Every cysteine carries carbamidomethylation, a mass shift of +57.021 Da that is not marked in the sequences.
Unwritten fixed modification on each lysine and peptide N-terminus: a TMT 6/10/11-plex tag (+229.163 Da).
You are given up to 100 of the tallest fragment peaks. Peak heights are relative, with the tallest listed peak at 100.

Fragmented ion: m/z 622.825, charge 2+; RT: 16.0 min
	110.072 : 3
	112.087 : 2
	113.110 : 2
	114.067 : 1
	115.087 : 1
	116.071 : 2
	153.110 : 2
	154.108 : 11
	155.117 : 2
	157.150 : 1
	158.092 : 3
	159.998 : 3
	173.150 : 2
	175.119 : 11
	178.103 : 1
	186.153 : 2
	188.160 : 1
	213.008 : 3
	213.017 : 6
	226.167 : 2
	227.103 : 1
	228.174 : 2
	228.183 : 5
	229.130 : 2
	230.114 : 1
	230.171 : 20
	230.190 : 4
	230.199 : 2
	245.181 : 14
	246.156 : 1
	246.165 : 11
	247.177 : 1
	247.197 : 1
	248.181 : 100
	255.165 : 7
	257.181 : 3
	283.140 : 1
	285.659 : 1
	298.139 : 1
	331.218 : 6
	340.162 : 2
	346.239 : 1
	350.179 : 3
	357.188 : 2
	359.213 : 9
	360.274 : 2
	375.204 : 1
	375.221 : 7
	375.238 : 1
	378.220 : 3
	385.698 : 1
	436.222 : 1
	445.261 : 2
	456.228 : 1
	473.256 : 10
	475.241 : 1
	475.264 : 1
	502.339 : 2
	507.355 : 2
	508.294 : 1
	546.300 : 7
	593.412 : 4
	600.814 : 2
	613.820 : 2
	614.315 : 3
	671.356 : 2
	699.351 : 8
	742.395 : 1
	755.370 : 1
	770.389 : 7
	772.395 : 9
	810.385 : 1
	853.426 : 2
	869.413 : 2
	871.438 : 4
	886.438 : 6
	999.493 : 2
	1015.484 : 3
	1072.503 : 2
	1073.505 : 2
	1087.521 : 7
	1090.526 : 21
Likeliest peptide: ENPEATQAR (confidence 99%)
PTMs: only the fixed ones
Elemental formula: C48[13C]4H86N15[15N]O19
Theoretical neutral mass: 1243.6360 Da
Bond coverage: 7 of 8
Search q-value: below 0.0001
Measured neutral mass: 1243.635 Da
Labelled peaks: 112.087 (immonium R-NH3); 158.092 (y1-NH3); 175.119 (y1); 229.130 (y2-NH3); 230.171 (tag ion); 246.156 (y2); 298.139 (internal PEA); 331.218 (a1); 357.188 (y3-NH3); 359.213 (b1); 445.261 (a2); 456.228 (b2-NH3); 473.256 (b2); 475.264 (y4); 546.300 (y5); 613.820 (precursor-H2O++); 614.315 (precursor-NH3++); 671.356 (a4); 699.351 (b4); 742.395 (a5); 755.370 (y7-NH3); 770.389 (b5); 772.395 (y7); 853.426 (b6-H2O); 869.413 (y8-NH3); 871.438 (b6); 886.438 (y8); 999.493 (b7)

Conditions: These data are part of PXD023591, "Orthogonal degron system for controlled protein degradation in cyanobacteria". In terms of species, the sample is from Synechococcus elongatus PCC 7942 = FACHB-805. Conditions of this sample: strain: PCC 7942; method: TMT labelling, nanoLC-MS/MS Q Exactive HF-X, HCD DDA; mixed conditions: uninduced, 2 h induced, 4 h induced degron system (3 replicates each). The peptides result from digestion with trypsin.